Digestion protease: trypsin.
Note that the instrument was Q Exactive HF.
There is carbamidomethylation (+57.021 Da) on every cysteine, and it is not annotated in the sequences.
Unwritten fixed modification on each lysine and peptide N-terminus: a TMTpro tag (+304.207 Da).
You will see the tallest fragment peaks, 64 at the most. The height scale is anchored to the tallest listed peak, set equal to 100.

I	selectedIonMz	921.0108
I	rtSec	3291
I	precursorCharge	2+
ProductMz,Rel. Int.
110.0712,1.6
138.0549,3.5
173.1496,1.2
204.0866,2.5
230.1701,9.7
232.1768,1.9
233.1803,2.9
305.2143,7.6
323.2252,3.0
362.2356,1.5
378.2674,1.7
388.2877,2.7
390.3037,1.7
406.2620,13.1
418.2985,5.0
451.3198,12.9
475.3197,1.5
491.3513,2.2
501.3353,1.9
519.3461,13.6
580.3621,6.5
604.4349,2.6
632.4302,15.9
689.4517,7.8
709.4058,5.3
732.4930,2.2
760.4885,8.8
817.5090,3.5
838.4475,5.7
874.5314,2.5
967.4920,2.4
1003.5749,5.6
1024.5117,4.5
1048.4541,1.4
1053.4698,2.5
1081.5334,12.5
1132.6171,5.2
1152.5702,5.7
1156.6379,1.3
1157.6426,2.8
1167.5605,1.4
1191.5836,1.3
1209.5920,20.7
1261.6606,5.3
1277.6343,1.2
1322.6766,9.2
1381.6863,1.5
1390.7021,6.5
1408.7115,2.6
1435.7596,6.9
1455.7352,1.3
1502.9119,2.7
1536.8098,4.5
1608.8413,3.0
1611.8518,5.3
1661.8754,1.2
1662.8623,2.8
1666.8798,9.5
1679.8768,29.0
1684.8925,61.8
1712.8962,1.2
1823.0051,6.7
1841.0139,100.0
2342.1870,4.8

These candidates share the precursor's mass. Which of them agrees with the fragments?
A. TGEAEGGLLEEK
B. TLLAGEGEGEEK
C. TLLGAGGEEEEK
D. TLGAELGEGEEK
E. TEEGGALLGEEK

Which one? C, TLLGAGGEEEEK.

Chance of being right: 99%
Fragment ions:
- 451.3198: y(1)
- 580.3621: y(2)
- 709.4058: y(3)
- 838.4475: y(4)
- 967.4920: y(5)
- 1024.5117: y(6)
- 1081.5334: y(7)
- 1152.5702: y(8)
- 1209.5920: y(9)
- 1322.6766: y(10)
- 1435.7596: y(11)
- 406.2620: b(1)
- 519.3461: b(2)
- 632.4302: b(3)
- 689.4517: b(4)
- 760.4885: b(5)
- 817.5090: b(6)
- 874.5314: b(7)
- 1003.5749: b(8)
- 1132.6171: b(9)
- 1261.6606: b(10)
- 1390.7021: b(11)
- 1191.5836: y(9)-18
- 501.3353: b(2)-18
- 378.2674: a(1)
- 491.3513: a(2)
- 604.4349: a(3)
- 732.4930: a(5)
- 1841.0139: p
- 305.2143: cleaved tag